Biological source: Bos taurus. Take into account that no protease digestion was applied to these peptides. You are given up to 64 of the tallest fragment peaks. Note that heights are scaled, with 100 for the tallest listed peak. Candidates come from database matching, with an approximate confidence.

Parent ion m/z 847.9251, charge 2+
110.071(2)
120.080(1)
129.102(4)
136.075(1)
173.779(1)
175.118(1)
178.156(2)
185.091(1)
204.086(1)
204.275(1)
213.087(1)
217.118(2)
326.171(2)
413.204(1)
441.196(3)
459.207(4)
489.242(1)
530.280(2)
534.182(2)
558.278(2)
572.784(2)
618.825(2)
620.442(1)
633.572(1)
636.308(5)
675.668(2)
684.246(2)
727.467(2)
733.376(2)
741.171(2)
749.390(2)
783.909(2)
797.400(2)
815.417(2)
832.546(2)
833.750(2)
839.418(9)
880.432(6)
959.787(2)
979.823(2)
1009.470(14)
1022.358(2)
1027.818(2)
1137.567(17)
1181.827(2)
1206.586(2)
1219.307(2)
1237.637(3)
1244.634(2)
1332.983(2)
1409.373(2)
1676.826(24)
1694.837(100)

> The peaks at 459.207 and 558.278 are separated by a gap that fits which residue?
Observed difference: 99.071. Matching residue: valine (V). Residue mass: 99.068.

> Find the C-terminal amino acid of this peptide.
Arginine [R].

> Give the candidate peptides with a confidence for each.
ETLDVKEMIFNAER
Match probability: 99%

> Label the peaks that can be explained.
120.08 = Imm-F, 175.12 = y1, 213.09 = b2-H2O, 326.17 = b3-H2O, 441.20 = b4-H2O, 459.21 = b4, 489.24 = y4, 530.28 = b9++, 558.28 = b5, 618.83 = y10++, 636.31 = y5, 749.39 = y6, 797.40 = b7-H2O, 815.42 = b7, 839.42 = precursor-NH3++, 880.43 = y7, 1009.47 = y8, 1137.57 = y9, 1206.59 = b10, 1694.84 = precursor

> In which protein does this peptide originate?
Amyloid beta precursor like protein 2 (APLP2, F1N226), residues 661 to 674.

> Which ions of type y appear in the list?
y1, y4, y5, y6, y7, y8, y9 and y10.

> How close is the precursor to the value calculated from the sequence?
A theoretical m/z of 847.9245 puts the error at +0.7 ppm.

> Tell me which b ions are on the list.
b4, b5, b7, b9 and b10.